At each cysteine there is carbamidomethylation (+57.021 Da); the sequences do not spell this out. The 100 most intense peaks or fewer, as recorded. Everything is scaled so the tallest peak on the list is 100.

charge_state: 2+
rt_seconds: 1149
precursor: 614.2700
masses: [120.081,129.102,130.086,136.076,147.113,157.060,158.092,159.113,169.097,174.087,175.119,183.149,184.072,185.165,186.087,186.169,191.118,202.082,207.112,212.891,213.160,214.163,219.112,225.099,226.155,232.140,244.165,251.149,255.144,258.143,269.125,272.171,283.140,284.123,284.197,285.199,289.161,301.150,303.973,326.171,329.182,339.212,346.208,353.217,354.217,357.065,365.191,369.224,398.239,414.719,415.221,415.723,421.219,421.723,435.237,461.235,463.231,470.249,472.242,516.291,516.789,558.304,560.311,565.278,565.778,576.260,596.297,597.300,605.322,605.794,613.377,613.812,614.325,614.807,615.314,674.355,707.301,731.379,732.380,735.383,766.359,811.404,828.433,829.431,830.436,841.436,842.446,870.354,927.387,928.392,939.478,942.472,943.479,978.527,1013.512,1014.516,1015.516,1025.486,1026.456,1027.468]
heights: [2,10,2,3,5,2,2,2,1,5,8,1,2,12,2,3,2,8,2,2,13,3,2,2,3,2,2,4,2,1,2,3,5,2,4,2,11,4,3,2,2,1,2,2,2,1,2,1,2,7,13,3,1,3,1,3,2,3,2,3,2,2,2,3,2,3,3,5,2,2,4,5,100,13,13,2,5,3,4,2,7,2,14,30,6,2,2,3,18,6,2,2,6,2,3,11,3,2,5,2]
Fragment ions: y1 +K = 147.113, y3 +QA = 346.208, y4 +D = 461.235, y5 +D = 576.260, y6 +M = 707.301, y8 +GY = 927.387, y9 +V = 1026.456, b2 +NS = 202.082, b3 +V = 301.150, y1-18 = 129.102, y1-17 = 130.086, y3-17 = 329.182, b2-18 = 184.072, b3-18 = 283.140, b3-17 = 284.123, a2 = 174.087, Y immonium = 136.076, y8 M+1 = 928.392, y9 M+1 = 1027.468
Sequences that fit:
1. NSVGYMDDQAK - 0.98
Modifications: none | Elemental formula: C50H78N14O20S | Calculated mass: 1226.5238 Da | Cleavages seen: 7 of 10 | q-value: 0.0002 | Species: Homo sapiens
Probably mixed in: VLANPGNSQVAR [z=2] - y1 = 175.119, b2 = 213.160, b3 = 284.197, b4 = 398.239, y5 = 560.311, y6 = 674.355, y7 = 731.379, y8 = 828.433, y9 = 942.472, y10 = 1013.512

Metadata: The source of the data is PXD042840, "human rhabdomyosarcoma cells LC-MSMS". The sample originates from Homo sapiens. Recorded for this sample: strain: RD cell line; EV-A71 strain H; material: cells; medium: DMEM with 2% FBS; treatment: EV-A71 infection + Pien Tze Huang; dose: 20 µg/mL Pien Tze Huang; MOI 0.01; time: 24 h. Cleavage enzyme: trypsin. The instrument in this experiment was Q Exactive HF; ions were fragmented by HCD.